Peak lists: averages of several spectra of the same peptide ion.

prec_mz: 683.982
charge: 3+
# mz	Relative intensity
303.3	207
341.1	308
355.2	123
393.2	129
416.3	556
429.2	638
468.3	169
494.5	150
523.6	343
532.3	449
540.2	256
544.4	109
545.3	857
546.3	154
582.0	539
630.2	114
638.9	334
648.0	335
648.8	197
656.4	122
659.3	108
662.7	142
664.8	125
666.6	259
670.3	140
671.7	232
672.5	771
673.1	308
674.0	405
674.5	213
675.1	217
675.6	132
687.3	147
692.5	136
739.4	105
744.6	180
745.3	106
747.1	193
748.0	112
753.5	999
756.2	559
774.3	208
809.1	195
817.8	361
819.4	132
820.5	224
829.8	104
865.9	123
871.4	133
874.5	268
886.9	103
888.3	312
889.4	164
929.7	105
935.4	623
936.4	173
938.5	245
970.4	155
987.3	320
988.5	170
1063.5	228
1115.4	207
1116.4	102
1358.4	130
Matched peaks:
303.3 → y2+
416.3 → y3+
545.3 → y4+
692.5 → y5+
820.5 → y6+
935.4 → y7+
468.3 → y7++
1063.5 → y8+
532.3 → y8++
582.0 → y9++
638.9 → y10++
756.2 → y12++
829.8 → y13++
886.9 → y14++
393.2 → b3+
540.2 → b4+
687.3 → b5+
774.3 → b6+
888.3 → b7+
987.3 → b8+
494.5 → b8++
1115.4 → b9+
753.5 → b12++
817.8 → b13++
874.5 → b14++
938.5 → b15++
871.4 → b7-NH3+
970.4 → b8-NH3+
659.3 → a5+
546.3 → y4+ isotope
889.4 → b7+ isotope
936.4 → y7+ isotope
1116.4 → b9+ isotope
Assignment: YNDFFSNVQDQFELQR
Probability: 0.99
PTMs: none
Theoretical neutral mass: 2048.9228 Da
Order not fixed by the main ion series: Y1-N2

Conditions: The biological material was derived from Schizosaccharomyces pombe. Precursor fragmentation: CID. Fragment m/z values are accurate only to about 0.5.